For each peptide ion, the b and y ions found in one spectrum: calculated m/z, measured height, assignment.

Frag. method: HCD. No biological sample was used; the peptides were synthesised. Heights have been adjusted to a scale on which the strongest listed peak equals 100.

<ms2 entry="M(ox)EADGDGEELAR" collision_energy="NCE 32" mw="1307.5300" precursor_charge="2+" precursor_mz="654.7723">
<masses>1032.459 961.422 846.395 674.347 277.085 348.122 175.119 488.283 789.374 359.240 246.156 1161.502 463.149 617.325 635.198 581.255</masses>
<heights>100.0 92.9 82.9 73.3 66.4 43.6 29.5 24.0 18.2 17.1 17.1 15.3 13.7 8.2 3.5 1.8</heights>
<assignment>"y10" "y9" "y8" "y6" "b2" "b3" "y1" "y4" "y7" "y3" "y2" "y11" "b4" "y5" "b6" "y11^2"</assignment>
</ms2>

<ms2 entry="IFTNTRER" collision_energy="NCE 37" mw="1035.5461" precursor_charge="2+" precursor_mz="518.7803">
<masses>175.119 462.238 776.401 388.704 862.442 261.160 923.469 338.180 304.162 561.310 281.159</masses>
<heights>100.0 48.1 31.6 27.6 19.7 16.6 15.4 10.4 9.3 9.1 7.8</heights>
<assignment>"y1" "y7^2" "y6" "y6^2" "b7" "b2" "y7" "y5^2" "y2" "y4" "y4^2"</assignment>
</ms2>

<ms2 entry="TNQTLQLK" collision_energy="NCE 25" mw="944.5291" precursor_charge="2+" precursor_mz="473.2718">
<masses>730.446 602.387 216.098 260.197 501.340 147.113 388.255 422.748 344.156 844.489 365.727 445.204 686.347 558.288 799.431</masses>
<heights>100.0 87.1 80.1 55.9 40.7 39.5 37.3 19.7 19.3 14.4 12.0 10.7 8.0 5.1 4.6</heights>
<assignment>"y6" "y5" "b2" "y2" "y4" "y1" "y3" "y7^2" "b3" "y7" "y6^2" "b4" "b6" "b5" "b7"</assignment>
</ms2>

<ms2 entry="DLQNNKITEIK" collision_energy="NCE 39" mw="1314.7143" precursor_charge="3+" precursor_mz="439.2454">
<masses>147.113 260.197 490.287 603.371 229.118 389.239 731.466 845.509 357.182 480.280 959.552 423.258</masses>
<heights>100.0 73.9 40.9 25.5 13.1 9.3 8.6 5.7 4.6 2.1 1.8 1.8</heights>
<assignment>"y1" "y2" "y4" "y5" "b2" "y3" "y6" "y7" "b6^2" "y8^2" "y8" "y7^2"</assignment>
</ms2>

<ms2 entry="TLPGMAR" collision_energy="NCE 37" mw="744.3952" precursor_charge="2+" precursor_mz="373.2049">
<masses>434.218 531.271 175.119 266.139 377.197 246.156</masses>
<heights>100.0 81.8 55.0 16.4 10.3 7.0</heights>
<assignment>"y4" "y5" "y1" "y5^2" "y3" "y2"</assignment>
</ms2>

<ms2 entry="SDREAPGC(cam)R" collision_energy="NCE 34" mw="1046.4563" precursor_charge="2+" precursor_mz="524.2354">
<masses>423.206 489.224 175.119 560.261 559.247 689.304 488.210 713.321 203.066 873.352 480.719 359.167</masses>
<heights>100.0 46.9 31.1 28.3 25.4 21.1 12.6 12.4 11.4 11.1 4.9 4.2</heights>
<assignment>"y7^2" "y4" "y1" "y5" "b5" "y6" "b4" "b7" "b2" "b8" "y8^2" "b3"</assignment>
</ms2>

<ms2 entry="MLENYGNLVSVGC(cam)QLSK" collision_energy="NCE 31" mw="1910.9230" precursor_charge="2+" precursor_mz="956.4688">
<masses>878.440 692.340 977.508 1261.657 245.132 791.408 374.174 234.145 1090.593 347.229 651.281 488.217 1204.635 475.287 1424.720 635.318 935.429 147.113 822.345 1538.763 708.302 1034.498</masses>
<heights>100.0 67.8 47.3 30.5 28.0 23.5 17.8 16.0 15.2 12.2 11.6 10.7 10.3 10.3 9.9 9.8 7.5 4.0 3.6 2.8 1.4 1.2</heights>
<assignment>"y8" "y6" "y9" "y12" "b2" "y7" "b3" "y2" "y10" "y3" "b5" "b4" "y11" "y4" "y13" "y5" "b8" "y1" "b7" "y14" "b6" "b9"</assignment>
</ms2>

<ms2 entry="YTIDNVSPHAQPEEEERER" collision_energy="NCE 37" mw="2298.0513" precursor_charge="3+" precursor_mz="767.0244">
<masses>753.850 797.366 903.922 705.324 961.435 265.118 175.119 1073.486 847.390 636.794 846.900 1017.977 537.247 1068.501 601.276 460.263 706.341 1272.582 589.305 493.229 976.433 718.348 359.678 1201.544 295.156</masses>
<heights>100.0 77.7 55.4 46.5 37.5 36.5 36.3 35.9 32.3 20.9 20.4 19.2 18.3 11.6 11.0 11.0 10.9 10.0 10.0 7.9 6.4 5.9 5.5 5.4 5.3</heights>
<assignment>"y12^2" "y13^2" "y15^2" "y11^2" "y16^2" "b2" "y1" "y8" "y6" "y10^2" "y14^2" "y17^2" "y8^2" "y18^2" "y9^2" "y3" "b6" "y10" "y4" "b4" "y7" "y5" "y5^2" "y9" "y4^2"</assignment>
</ms2>

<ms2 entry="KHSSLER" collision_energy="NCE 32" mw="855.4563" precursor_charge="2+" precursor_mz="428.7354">
<masses>591.310 364.688 728.369 175.119 504.278 266.161 417.246</masses>
<heights>100.0 71.9 43.8 38.4 18.4 6.9 1.8</heights>
<assignment>"y5" "y6^2" "y6" "y1" "y4" "b2" "y3"</assignment>
</ms2>

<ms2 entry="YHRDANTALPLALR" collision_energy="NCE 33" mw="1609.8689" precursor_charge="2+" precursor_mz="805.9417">
<masses>175.119 1042.506 1154.653 569.377 301.130 1039.626 655.881 521.757 572.258 457.231 465.215 570.283 724.410 854.546 753.498 968.589 682.461 1436.765 929.422 626.825 1323.680 1252.643 662.344 288.203 359.240 757.338 718.886 429.696</masses>
<heights>100.0 78.9 59.1 53.8 47.7 46.7 42.2 33.7 28.9 26.9 24.7 23.7 21.5 20.3 20.1 18.7 17.6 17.5 17.1 14.0 13.7 10.3 10.2 5.5 5.4 5.2 4.3 3.5</heights>
<assignment>"y1" "b9" "y11" "y5" "b2" "y10" "y12^2" "b9^2" "b4" "b3" "b8^2" "b10^2" "y13^2" "y8" "y7" "y9" "y6" "b13" "b8" "b11^2" "b12" "b11" "b12^2" "y2" "y3" "b6" "b13^2" "b7^2"</assignment>
</ms2>

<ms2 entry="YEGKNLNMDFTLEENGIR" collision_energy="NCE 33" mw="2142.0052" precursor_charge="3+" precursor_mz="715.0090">
<masses>717.353 830.437 931.484 588.310 459.267 175.119 1078.553 293.113 1193.580 1065.467 819.400 705.357 345.224 533.237 592.273 1324.620 950.440 925.957 415.722 350.135 1212.535 990.478 478.230 410.203</masses>
<heights>100.0 68.3 57.1 46.6 27.3 27.1 24.0 23.7 17.8 12.8 12.8 11.4 10.3 8.8 5.6 5.1 4.8 4.7 2.7 2.4 1.8 1.8 1.7 1.3</heights>
<assignment>"y6" "y7" "y8" "y5" "y4" "y1" "y9" "b2" "y10" "b9" "b7" "b6" "y3" "b9^2" "b5" "y11" "b8" "y16^2" "y7^2" "b3" "b10" "y17^2" "b4" "b7^2"</assignment>
</ms2>

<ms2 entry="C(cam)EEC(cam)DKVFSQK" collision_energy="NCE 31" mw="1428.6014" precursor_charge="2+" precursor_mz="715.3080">
<masses>290.081 1140.535 509.272 1011.493 362.203 419.123 147.113 921.344 736.435 608.340 851.462 694.181 570.771 1155.445 635.293 275.171 506.250</masses>
<heights>100.0 65.2 63.0 58.3 56.8 55.8 47.0 46.9 35.3 31.9 27.6 24.1 13.1 11.3 11.1 10.2 7.5</heights>
<assignment>"b2" "y9" "y4" "y8" "y3" "b3" "y1" "b7" "y6" "y5" "y7" "b5" "y9^2" "b9" "y10^2" "y2" "y8^2"</assignment>
</ms2>